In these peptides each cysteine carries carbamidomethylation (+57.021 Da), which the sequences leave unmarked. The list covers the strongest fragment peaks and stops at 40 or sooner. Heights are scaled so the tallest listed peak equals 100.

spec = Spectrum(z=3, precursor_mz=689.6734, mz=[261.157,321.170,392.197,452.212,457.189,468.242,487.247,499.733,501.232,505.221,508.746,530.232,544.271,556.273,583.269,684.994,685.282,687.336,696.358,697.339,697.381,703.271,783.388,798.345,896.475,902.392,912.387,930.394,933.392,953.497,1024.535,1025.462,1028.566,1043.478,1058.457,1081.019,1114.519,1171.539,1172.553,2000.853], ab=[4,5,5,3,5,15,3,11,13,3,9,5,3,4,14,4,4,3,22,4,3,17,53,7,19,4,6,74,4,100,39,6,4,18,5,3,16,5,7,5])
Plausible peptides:
#1 FDHTN[Deamidated]SLNIAGLSLDFSSK, probability 85%
Modified residues: deamidation on N5
Theoretical neutral mass: 2065.9956 Da
Explained intensity: 79%
Protein's organism: Homo sapiens
Observed mass: 2065.998 Da
Assigned peaks: y4 468.242 | y5 583.269 | y6 696.358 | y7 783.388 | y7^2+ 392.197 | y8 896.475 | y9 953.497 | y10 1024.535 | b6 703.271 | b8 930.394 | b9 1043.478 | b10 1114.519 | b11 1171.539 | b7-18 798.345 | b8-18 912.387 | b8-17^2+ 457.189 | b9-18 1025.462

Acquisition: Taxon: Homo sapiens. Digested with trypsin. Spectra from timsTOF Pro. The peak lists were processed by MaxQuant, which moves fragments of known charge to their 1+ m/z.